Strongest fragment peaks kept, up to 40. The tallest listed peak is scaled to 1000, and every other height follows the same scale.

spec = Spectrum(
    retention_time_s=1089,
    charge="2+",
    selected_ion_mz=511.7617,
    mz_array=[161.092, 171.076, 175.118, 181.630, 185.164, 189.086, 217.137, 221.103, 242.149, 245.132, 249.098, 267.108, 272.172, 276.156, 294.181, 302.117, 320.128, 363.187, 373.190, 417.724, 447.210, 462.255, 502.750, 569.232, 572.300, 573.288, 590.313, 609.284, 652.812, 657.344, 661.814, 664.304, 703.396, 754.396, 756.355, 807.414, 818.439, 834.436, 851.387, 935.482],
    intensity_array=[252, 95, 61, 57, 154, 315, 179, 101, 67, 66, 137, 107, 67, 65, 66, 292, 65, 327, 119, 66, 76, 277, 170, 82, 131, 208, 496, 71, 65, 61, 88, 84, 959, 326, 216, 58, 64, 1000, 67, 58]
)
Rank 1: STMLQVSEK
Reliability: 0.99
Competing matches: none in contention
Molecular formula: C42H75N11O16S; Monoisotopic mass: 1021.5114 Da; Explained intensity: 70%; Source protein: Actin-related protein 7 (ARP7, Q12406)
Annotated peaks:
y2	276.156
y3	363.187
y4	462.255
y5	590.313
y6	703.396
y7	834.436
y7++	417.724
y8	935.482
b2	189.086
b3	320.128
y5-H2O	572.300
y5-NH3	573.288
b2-H2O	171.076
b3-H2O	302.117
a2	161.092
int ML-CO	217.137
int LQ	242.149
int ML	245.132
int MLQ	373.190

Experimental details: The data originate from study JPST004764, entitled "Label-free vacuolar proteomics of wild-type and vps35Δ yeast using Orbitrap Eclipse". organism=Saccharomyces cerevisiae. Conditions of this sample: strain: BY4741; material: isolated vacuoles; genotype: vps35 deletion; time: stationary phase. Digestion: trypsin. The mass spectrometer used was Orbitrap Eclipse, with HCD as the fragmentation method.